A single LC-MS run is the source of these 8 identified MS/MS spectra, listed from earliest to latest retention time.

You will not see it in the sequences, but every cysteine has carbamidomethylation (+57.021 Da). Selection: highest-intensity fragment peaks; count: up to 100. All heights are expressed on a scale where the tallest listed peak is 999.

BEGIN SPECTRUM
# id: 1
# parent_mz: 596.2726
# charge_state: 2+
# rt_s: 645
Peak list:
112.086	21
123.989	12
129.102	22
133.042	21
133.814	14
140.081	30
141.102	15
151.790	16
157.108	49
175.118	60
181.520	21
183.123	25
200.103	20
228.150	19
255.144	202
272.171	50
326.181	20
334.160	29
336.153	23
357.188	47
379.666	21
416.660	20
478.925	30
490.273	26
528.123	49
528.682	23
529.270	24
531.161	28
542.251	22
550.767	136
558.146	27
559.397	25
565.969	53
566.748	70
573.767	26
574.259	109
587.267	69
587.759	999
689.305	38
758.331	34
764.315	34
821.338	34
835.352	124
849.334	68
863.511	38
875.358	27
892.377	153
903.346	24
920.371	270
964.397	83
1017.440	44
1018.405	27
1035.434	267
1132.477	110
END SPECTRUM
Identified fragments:
| m/z | ion |
|---|---|
| 175.118 | y1 +R |
| 272.171 | y2 +P |
| 764.315 | y6 |
| 835.352 | y7 +A |
| 964.397 | y8 +E |
| 1035.434 | y9 +A |
| 228.150 | b2 +RA |
| 357.188 | b3 +E |
| 529.270 | b5 +AT |
| 689.305 | b6 +C |
| 849.334 | b7 +C |
| 920.371 | b8 +A |
| 157.108 | y1-H2O |
| 255.144 | y2-NH3 |
| 326.181 | y3-NH3 |
| 1018.405 | y9-NH3 |
| 336.153 | b6-H2O++ |
| 416.660 | b7-NH3++ |
| 903.346 | b8-NH3 |
| 821.338 | a7 |
| 892.377 | a8 |
| 587.267 | parent-H2O++ |
| 587.759 | parent-NH3++ |
| 112.086 | imm R-NH3 |
| 133.042 | imm C(cam) |
Candidates:
- RAEATCCAPR	confident
Taxon: Toxoplasma gondii
Residues the ladder does not order: none

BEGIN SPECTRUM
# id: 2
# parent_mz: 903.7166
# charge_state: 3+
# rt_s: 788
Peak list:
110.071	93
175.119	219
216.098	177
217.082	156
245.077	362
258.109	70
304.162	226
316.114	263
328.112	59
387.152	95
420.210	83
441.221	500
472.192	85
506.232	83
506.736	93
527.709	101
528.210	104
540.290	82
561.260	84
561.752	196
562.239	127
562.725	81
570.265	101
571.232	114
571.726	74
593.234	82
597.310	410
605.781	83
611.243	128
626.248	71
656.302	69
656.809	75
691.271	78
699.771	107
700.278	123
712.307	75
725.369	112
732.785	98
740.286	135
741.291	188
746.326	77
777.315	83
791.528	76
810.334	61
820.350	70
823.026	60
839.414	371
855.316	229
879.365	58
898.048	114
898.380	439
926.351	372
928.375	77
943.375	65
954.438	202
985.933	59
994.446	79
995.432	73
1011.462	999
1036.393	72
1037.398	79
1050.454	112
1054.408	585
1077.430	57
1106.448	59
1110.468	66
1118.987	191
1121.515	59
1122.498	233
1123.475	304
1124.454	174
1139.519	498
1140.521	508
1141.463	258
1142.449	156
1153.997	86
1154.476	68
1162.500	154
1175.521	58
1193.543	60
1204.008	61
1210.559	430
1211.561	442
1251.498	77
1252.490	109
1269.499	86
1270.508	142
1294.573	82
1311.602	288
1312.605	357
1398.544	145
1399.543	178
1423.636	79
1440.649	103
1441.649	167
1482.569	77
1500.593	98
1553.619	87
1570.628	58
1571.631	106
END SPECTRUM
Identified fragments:
| m/z | ion |
|---|---|
| 175.119 | y1 +R |
| 304.162 | y2 +E |
| 441.221 | y3 +H |
| 540.290 | y4 +V |
| 597.310 | y5 +G |
| 725.369 | y6 +Q |
| 839.414 | y7 +N |
| 420.210 | y7++ |
| 954.438 | y8 +D |
| 1011.462 | y9 +G |
| 506.232 | y9++ |
| 1139.519 | y10 +Q |
| 570.265 | y10++ |
| 1210.559 | y11 +A |
| 605.781 | y11++ |
| 1311.602 | y12 +T |
| 656.302 | y12++ |
| 1440.649 | y13 +E |
| 245.077 | b2 +DE |
| 316.114 | b3 +A |
| 387.152 | b4 +A |
| 611.243 | b6 +SH |
| 740.286 | b7 +E |
| 855.316 | b8 +D |
| 926.351 | b9 +A |
| 1054.408 | b10 +Q |
| 527.709 | b10++ |
| 1269.499 | b12 +SQ |
| 1398.544 | b13 +E |
| 699.771 | b13++ |
| 1570.628 | b15 +TA |
| 1121.515 | y10-H2O |
| 1122.498 | y10-NH3 |
| 561.260 | y10-H2O++ |
| 561.752 | y10-NH3++ |
| 1294.573 | y12-NH3 |
| 712.307 | y13-NH3++ |
| 593.234 | b6-H2O |
| 1036.393 | b10-H2O |
| 1251.498 | b12-H2O |
| 626.248 | b12-H2O++ |
| 1482.569 | b14-NH3 |
| 741.291 | b14-H2O++ |
| 217.082 | a2 |
| 898.048 | parent-NH3+++ |
| 216.098 | internal QS |
| 258.109 | internal QE |
| 110.071 | imm H |
| 506.736 | y9++ iso1 |
| 528.210 | b10++ iso1 |
| 656.809 | y12++ iso1 |
| 700.278 | b13++ iso1 |
| 1037.398 | b10-H2O iso1 |
| 1140.521 | y10 iso1 |
| 1211.561 | y11 iso1 |
| 1312.605 | y12 iso1 |
| 1399.543 | b13 iso1 |
| 1441.649 | y13 iso1 |
| 1571.631 | b15 iso1 |
Candidates:
- DEAASHEDAQSQETAQGDNQGVHER	confident
Taxon: Toxoplasma gondii
Residues the ladder does not order: D1-E2, S5-H6, S11-Q12

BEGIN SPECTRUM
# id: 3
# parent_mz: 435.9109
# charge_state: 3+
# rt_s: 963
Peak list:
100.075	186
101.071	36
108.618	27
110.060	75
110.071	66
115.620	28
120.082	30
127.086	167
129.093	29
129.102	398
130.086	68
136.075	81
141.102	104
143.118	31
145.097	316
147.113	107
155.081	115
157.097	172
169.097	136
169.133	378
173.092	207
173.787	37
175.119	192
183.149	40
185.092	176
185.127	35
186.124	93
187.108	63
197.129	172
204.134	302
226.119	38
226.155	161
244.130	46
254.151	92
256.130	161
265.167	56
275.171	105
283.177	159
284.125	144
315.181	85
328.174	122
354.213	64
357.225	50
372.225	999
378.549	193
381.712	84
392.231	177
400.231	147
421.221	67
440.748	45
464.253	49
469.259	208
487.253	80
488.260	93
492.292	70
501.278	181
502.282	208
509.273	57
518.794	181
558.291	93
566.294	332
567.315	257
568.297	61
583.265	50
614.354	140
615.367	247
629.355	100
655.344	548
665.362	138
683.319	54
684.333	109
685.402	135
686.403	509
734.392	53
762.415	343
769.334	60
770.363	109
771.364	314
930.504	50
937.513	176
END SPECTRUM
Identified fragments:
| m/z | ion |
|---|---|
| 147.113 | y1 +K |
| 204.134 | y2 +G |
| 275.171 | y3 +A |
| 372.225 | y4 +P |
| 487.253 | y5 +D |
| 244.130 | y5++ |
| 558.291 | y6 +A |
| 655.344 | y7 +P |
| 328.174 | y7++ |
| 440.748 | y9++ +PK |
| 937.513 | y10 +G |
| 469.259 | y10++ |
| 518.794 | y11++ +V |
| 567.315 | y12++ +P |
| 378.549 | y12+++ |
| 173.092 | b2 +AT |
| 129.102 | y1-H2O |
| 130.086 | y1-NH3 |
| 186.124 | y2-H2O |
| 187.108 | y2-NH3 |
| 354.213 | y4-H2O |
| 155.081 | b2-H2O |
| 145.097 | a2 |
| 226.119 | internal PAG |
| 254.151 | internal PVG |
| 283.177 | internal GPK |
| 284.125 | internal PAD |
| 509.273 | internal PKPAD |
Candidates:
- ATPVGPKPADPAGK	confident
Taxon: Toxoplasma gondii
Residues the ladder does not order: A1-T2, P6-K7
Likely interfering peptide: SPALTPQR, charge 2, m/z 435.25; its peaks: y1 175.119, b2 185.092, b3 256.130, y3 400.231, y4 501.278, y6 685.402

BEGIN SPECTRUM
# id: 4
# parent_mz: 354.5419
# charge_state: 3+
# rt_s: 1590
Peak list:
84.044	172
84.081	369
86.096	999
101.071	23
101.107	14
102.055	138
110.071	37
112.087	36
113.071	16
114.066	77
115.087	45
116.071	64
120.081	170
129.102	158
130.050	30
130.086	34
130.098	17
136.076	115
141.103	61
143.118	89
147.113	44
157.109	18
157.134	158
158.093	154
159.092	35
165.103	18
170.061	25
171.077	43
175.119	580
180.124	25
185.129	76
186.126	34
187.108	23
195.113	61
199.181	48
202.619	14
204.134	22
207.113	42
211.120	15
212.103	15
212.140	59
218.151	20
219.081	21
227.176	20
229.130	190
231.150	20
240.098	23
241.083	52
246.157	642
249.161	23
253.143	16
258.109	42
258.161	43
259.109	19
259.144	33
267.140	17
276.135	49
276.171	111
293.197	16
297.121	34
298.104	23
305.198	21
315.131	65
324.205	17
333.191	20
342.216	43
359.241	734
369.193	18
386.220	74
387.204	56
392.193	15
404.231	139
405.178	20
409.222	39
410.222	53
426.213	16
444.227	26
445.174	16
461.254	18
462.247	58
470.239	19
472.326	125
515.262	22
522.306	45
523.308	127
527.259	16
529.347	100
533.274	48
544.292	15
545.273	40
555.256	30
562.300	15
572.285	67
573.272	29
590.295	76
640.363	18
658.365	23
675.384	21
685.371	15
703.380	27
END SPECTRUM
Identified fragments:
| m/z | ion |
|---|---|
| 175.119 | y1 +R |
| 246.157 | y2 +A |
| 359.241 | y3 +I |
| 180.124 | y3++ |
| 472.326 | y4 +L |
| 529.347 | y5 +G |
| 276.171 | b2 +KF |
| 404.231 | b3 +Q |
| 202.619 | b3++ |
| 533.274 | b4 +E |
| 267.140 | b4++ |
| 590.295 | b5 +G |
| 703.380 | b6 +L |
| 157.109 | y1-H2O |
| 158.093 | y1-NH3 |
| 229.130 | y2-NH3 |
| 342.216 | y3-NH3 |
| 258.161 | b2-H2O |
| 259.144 | b2-NH3 |
| 386.220 | b3-H2O |
| 387.204 | b3-NH3 |
| 515.262 | b4-H2O |
| 572.285 | b5-H2O |
| 573.272 | b5-NH3 |
| 685.371 | b6-H2O |
| 101.107 | a1 |
| 562.300 | a5 |
| 675.384 | a6 |
| 157.134 | internal IA-CO |
| 185.129 | internal IA |
| 199.181 | internal LI-CO |
| 227.176 | internal LI |
| 240.098 | internal QE-H2O |
| 258.109 | internal QE |
| 276.135 | internal FQ |
| 297.121 | internal QEG-H2O |
| 315.131 | internal QEG |
| 405.178 | internal FQE |
| 84.044 | imm E-H2O |
| 84.081 | imm K-NH3 |
| 86.096 | imm L/I |
| 101.071 | imm Q |
| 102.055 | imm E |
| 112.087 | imm R-NH3 |
| 120.081 | imm F |
Candidates:
- KFQEGLIAR	confident
Taxon: Toxoplasma gondii
Residues the ladder does not order: K1-F2

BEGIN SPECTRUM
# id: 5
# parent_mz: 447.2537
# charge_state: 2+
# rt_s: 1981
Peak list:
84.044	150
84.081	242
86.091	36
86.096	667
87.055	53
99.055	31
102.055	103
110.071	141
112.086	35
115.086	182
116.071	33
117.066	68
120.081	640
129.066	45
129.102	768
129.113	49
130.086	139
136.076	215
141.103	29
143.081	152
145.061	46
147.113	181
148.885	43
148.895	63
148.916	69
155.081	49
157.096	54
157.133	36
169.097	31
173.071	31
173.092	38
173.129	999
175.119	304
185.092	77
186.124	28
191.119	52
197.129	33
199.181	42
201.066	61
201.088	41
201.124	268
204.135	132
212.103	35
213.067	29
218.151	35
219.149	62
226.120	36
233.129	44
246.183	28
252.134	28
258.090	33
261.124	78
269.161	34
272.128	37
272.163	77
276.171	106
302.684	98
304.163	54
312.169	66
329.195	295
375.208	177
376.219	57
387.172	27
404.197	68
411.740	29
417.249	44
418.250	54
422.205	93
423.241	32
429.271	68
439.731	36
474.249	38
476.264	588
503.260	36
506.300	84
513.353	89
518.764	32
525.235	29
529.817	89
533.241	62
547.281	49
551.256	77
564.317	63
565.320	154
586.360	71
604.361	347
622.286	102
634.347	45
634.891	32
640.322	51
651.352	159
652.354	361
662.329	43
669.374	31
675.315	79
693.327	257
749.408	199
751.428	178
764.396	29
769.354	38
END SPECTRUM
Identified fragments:
| m/z | ion |
|---|---|
| 175.119 | y1 +R |
| 329.195 | y3 +PG |
| 476.264 | y4 +F |
| 604.361 | y5 +K |
| 302.684 | y5++ |
| 751.428 | y6 +F |
| 376.219 | y6++ |
| 411.740 | y7++ +A |
| 143.081 | b2 +AA |
| 418.250 | b4 +FK |
| 565.320 | b5 +F |
| 312.169 | y3-NH3 |
| 115.086 | a2 |
| 423.241 | internal FKF |
| 84.081 | imm K-NH3 |
| 112.086 | imm R-NH3 |
| 120.081 | imm F |
| 129.113 | imm R |
Candidates:
- AAFKFPGR	confident
Taxon: Toxoplasma gondii
Residues the ladder does not order: P6-G7

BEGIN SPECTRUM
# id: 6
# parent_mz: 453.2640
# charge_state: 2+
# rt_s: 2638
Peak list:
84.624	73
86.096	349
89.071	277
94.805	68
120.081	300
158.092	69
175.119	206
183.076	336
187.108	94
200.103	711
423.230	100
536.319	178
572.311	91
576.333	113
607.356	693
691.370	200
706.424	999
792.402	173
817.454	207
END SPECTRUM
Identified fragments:
| m/z | ion |
|---|---|
| 175.119 | y1 +R |
| 423.230 | y3 +FT |
| 536.319 | y4 +L |
| 607.356 | y5 +A |
| 706.424 | y6 +V |
| 200.103 | b2 +AQ |
| 158.092 | y1-NH3 |
| 817.454 | y7-NH3 |
| 183.076 | b2-NH3 |
| 86.096 | imm L/I |
| 120.081 | imm F |
Candidates:
- AQVALFTR	confident
Taxon: Toxoplasma gondii
Residues the ladder does not order: A1-Q2, F6-T7

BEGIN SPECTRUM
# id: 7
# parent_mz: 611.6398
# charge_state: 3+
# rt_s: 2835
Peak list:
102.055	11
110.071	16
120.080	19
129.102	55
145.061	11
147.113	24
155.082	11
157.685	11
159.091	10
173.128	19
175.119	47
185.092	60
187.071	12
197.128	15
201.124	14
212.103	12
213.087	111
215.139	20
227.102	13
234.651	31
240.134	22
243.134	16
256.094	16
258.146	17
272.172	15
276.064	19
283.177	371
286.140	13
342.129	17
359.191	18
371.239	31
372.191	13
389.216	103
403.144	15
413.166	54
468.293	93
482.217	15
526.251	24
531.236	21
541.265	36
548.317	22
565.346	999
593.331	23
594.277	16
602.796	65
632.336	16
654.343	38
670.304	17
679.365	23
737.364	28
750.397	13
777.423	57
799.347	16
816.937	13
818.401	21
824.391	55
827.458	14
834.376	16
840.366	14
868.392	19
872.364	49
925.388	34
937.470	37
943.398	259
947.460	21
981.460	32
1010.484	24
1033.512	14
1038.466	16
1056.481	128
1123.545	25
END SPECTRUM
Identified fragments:
| m/z | ion |
|---|---|
| 175.119 | y1 +R |
| 371.239 | y3 +PV |
| 468.293 | y4 +P |
| 234.651 | y4++ |
| 565.346 | y5 +P |
| 283.177 | y5++ |
| 777.423 | y7 +PD |
| 389.216 | y7++ |
| 145.061 | b2 +GS |
| 403.144 | b4 +EE |
| 531.236 | b5 +K |
| 872.364 | b8 +PED |
| 943.398 | b9 +A |
| 1056.481 | b10 +I |
| 548.317 | y5-NH3 |
| 256.094 | b3-H2O |
| 925.388 | b9-H2O |
| 1038.466 | b10-H2O |
| 185.092 | internal PD-CO |
| 187.071 | internal DA |
| 197.128 | internal PV |
| 213.087 | internal PD |
| 227.102 | internal PE |
| 240.134 | internal EK-H2O |
| 258.146 | internal EK |
| 342.129 | internal PED |
| 413.166 | internal PEDA |
| 526.251 | internal PEDAI |
| 102.055 | imm E |
Candidates:
- GSEEKPEDAIPDPPPVR	confident
Taxon: Toxoplasma gondii
Residues the ladder does not order: G1-S2, P6-D8, P11-D12, P15-V16

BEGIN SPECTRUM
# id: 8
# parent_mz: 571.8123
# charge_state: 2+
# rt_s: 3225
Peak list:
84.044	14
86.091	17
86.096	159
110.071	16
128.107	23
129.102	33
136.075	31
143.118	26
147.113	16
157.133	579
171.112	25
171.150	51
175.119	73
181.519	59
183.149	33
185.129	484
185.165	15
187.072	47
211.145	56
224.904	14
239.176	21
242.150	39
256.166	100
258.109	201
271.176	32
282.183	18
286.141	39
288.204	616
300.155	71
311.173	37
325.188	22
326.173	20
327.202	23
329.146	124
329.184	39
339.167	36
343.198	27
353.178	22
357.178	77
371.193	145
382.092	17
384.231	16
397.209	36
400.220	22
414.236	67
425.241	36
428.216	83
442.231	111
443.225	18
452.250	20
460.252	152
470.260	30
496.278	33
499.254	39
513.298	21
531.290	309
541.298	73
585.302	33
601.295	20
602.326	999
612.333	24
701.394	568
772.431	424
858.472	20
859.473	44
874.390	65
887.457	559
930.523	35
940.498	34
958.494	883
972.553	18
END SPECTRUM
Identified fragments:
| m/z | ion |
|---|---|
| 175.119 | y1 +R |
| 288.204 | y2 +L |
| 460.252 | y4 +GD |
| 531.290 | y5 +A |
| 602.326 | y6 +A |
| 701.394 | y7 +V |
| 772.431 | y8 +A |
| 887.457 | y9 +D |
| 958.494 | y10 +A |
| 185.129 | b2 +AL |
| 256.166 | b3 +A |
| 371.193 | b4 +D |
| 442.231 | b5 +A |
| 541.298 | b6 +V |
| 612.333 | b7 +A |
| 271.176 | y2-NH3 |
| 443.225 | y4-NH3 |
| 585.302 | y6-NH3 |
| 353.178 | b4-H2O |
| 157.133 | a2 |
| 343.198 | a4 |
| 414.236 | a5 |
| 143.118 | internal AV-CO |
| 171.112 | internal AV |
| 187.072 | internal AD |
| 242.150 | internal AVA |
| 258.109 | internal ADA |
| 286.141 | internal DAV |
| 300.155 | internal LAD |
| 357.178 | internal ADAV |
| 86.096 | imm L/I |
Candidates:
- ALADAVAAGDLR	confident
Taxon: Toxoplasma gondii
Residues the ladder does not order: A1-L2, G9-D10

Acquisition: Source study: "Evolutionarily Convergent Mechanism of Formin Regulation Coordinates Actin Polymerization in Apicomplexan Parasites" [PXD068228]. The sample comes from Toxoplasma gondii ME49. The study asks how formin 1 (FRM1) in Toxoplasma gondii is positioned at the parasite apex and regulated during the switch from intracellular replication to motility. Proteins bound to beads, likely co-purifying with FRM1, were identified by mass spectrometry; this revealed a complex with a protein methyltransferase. Sample details: strain: ME49; extract: in-gel tryptic digest. Peptides were generated by digestion with trypsin. Which instrument? Orbitrap Eclipse.